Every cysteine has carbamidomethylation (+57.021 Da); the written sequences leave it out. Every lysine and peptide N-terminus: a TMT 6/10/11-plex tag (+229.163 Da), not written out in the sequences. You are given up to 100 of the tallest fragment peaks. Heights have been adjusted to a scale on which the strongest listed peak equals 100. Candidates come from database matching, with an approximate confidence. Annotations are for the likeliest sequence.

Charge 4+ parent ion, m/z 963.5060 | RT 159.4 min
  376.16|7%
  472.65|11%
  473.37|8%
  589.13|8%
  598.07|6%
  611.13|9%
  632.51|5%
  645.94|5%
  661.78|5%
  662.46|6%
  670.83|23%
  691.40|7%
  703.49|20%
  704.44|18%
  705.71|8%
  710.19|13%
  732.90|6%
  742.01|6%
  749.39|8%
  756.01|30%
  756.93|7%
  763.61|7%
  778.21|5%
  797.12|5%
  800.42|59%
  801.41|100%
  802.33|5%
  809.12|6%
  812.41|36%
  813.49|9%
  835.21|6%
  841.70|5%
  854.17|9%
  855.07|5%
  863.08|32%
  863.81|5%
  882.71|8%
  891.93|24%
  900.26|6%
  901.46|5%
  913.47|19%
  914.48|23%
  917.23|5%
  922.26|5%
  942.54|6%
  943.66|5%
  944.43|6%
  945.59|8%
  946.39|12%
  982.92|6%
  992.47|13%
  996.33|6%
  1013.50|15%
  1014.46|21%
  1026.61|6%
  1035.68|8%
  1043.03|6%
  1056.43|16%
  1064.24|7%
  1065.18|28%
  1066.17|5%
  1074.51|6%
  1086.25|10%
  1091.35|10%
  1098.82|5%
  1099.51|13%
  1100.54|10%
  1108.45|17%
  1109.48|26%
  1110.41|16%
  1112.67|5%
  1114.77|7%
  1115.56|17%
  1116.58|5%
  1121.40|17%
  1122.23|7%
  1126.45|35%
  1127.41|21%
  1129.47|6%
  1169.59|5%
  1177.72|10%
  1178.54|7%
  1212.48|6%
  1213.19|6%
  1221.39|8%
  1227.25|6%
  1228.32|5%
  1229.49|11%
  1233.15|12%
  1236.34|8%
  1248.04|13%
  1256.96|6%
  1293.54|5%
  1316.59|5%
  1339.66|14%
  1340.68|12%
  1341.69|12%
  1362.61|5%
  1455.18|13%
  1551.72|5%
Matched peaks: 376.16: y1, 632.51: y3, 992.47: y6, 1129.47: y7, 1339.66: y9, 913.47: y14++, 1035.68: y16++, 1114.77: y18++, 944.43: b4, 472.65: b4++, 756.01: b8++, 1014.46: b13++, 1121.40: b15++, 1177.72: b16++, 801.41: a3, 812.41: b9++ or b3-NH3, 1340.68: y9 M+1
Call: KLEDNYCEITGMNTLLSAPIHTQMQQK (confident)
Modifications: only the fixed ones
Theoretical neutral mass: 3850.0036 Da
Cleavages seen: 12 of 26
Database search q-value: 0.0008
Taxon: Homo sapiens
Precursor neutral mass: 3849.995 Da

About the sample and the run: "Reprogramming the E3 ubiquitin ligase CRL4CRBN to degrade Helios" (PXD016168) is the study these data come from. Sample from Homo sapiens. Sample conditions: run type: fraction series; strain: Jurkat; material: cells; health: T-cell acute lymphoblastic leukemia cell line; time: 4 hours; tmt channels: vehicle (DMSO) x3, ALV1 1 µM, ALV2 1 µM; fraction: 4. Protease for the digest: trypsin. Tandem mass spectra were obtained on Orbitrap Fusion Lumos by means of CID fragmentation. MS2 resolution: low (0.5 m/z tolerance).